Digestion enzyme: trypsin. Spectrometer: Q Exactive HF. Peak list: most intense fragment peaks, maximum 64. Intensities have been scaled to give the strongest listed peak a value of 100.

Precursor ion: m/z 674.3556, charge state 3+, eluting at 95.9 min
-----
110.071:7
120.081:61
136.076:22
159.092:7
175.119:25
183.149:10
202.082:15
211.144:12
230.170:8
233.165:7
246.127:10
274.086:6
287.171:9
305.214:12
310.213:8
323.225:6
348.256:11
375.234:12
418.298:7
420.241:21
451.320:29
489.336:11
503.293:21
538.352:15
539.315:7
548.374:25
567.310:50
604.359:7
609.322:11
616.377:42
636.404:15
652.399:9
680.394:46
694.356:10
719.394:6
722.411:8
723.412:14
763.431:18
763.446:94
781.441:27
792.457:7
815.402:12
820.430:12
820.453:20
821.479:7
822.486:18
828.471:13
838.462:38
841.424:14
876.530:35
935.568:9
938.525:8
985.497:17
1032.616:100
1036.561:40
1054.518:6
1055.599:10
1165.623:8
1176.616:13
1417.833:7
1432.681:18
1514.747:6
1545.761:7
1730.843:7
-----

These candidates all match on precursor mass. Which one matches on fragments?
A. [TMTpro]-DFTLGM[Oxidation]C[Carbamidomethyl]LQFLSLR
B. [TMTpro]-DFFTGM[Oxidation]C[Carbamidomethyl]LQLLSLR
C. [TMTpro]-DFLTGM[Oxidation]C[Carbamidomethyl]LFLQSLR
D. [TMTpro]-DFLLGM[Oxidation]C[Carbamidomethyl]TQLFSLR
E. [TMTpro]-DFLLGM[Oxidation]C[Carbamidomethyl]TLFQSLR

C = [TMTpro]-DFLTGM[Oxidation]C[Carbamidomethyl]LFLQSLR.

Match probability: 99%
Peaks accounted for:
| m/z | ion |
|---|---|
| 175.12 | y1 |
| 375.23 | y3 |
| 503.29 | y4 |
| 616.38 | y5 |
| 763.45 | y6 |
| 876.53 | y7 |
| 1036.56 | y8 |
| 420.24 | b1 |
| 567.31 | b2 |
| 680.39 | b3 |
| 781.44 | b4 |
| 838.46 | b5 |
| 985.50 | b6 |
| 1176.62 | y10-CH4SO |
| 763.43 | b4-H2O |
| 820.45 | b5-H2O |
| 539.32 | a2 |
| 652.40 | a3 |
| 120.08 | imm(F) |
| 305.21 | intact tag |